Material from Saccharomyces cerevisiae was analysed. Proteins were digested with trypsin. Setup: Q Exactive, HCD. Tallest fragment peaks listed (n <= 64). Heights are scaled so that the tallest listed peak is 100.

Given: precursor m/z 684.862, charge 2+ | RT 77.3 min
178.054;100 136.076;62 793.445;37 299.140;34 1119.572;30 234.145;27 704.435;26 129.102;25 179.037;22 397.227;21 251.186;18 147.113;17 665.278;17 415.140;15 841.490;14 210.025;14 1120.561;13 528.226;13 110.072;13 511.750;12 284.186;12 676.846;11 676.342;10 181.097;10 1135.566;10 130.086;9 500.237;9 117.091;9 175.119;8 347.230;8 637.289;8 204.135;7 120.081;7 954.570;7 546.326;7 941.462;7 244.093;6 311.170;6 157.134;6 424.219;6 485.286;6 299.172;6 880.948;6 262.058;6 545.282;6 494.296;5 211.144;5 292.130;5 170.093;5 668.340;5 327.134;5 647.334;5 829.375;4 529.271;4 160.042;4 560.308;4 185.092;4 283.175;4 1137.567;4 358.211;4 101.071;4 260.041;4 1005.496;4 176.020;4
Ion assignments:
147.113	y(1)
234.145	y(2)
347.230	y(3)
494.296	y(4)
704.435	y(6)
841.490	y(7)
954.570	y(8)
415.140	b(3)
528.226	b(4)
665.278	b(5)
511.750	b(8)^2
1135.566	b(9)
129.102	y(1)-H2O
130.086	y(1)-NH3
637.289	a(5)
676.342	parent-NH3^2
358.211	internal PLF
110.072	imm. H
120.081	imm. F
676.846	parent-NH3^2 M+1
Best match: NM[Oxidation]H[Oxidation]LHPLFLSK, fair, 65%
Precursor neutral mass: 1367.709 Da